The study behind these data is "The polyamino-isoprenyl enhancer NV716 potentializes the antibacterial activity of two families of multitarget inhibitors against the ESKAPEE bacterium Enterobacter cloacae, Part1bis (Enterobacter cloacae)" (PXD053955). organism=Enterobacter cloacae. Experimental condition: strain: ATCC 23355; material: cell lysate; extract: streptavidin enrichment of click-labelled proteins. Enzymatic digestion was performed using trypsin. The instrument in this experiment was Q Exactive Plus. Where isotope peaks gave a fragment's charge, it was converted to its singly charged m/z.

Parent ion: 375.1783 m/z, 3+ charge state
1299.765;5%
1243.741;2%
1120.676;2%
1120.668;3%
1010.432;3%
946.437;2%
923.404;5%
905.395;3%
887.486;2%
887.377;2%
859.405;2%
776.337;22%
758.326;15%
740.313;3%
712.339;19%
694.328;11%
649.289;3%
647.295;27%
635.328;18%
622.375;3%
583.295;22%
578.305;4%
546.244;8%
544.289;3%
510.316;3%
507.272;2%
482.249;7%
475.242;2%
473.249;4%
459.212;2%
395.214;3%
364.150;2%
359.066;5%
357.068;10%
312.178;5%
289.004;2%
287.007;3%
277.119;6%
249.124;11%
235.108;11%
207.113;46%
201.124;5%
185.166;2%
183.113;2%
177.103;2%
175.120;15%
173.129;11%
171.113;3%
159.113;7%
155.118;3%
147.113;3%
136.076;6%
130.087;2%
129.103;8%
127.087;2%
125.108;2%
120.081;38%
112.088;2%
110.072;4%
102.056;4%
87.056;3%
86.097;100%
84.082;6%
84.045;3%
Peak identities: y1 at 175.12, y2 at 312.18, y3 at 459.21, y4 at 546.24, y5 at 647.30, y6 at 776.34, y7 at 923.40, y8 at 1010.43, b2 at 201.12, y3-CH4SO at 395.21, y4-CH4SO at 482.25, y5-CH4SO at 583.30, y6-CH4SO at 712.34, y6-H2O at 758.33, y7-CH4SO at 859.41, y7-H2O at 905.40, y8-CH4SO at 946.44, b2-H2O at 183.11, a2 at 173.13, int(SF-CO) at 207.11, int(SF) at 235.11, int(FE-CO) at 249.12, int(FE) at 277.12, int(SFE) at 364.15, immonium E-H2O at 84.05, immonium L/I at 86.10, immonium E at 102.06, immonium H at 110.07, immonium R-NH3 at 112.09, immonium F at 120.08
Peptide matches:
#1 LSFETSM[+15.9949]HR | secure, 99%
PTMs: oxidation on M7 | Formula: C47H74N14O16S | Calculated mass: 1122.5128 Da | Share of listed intensity explained: 74% | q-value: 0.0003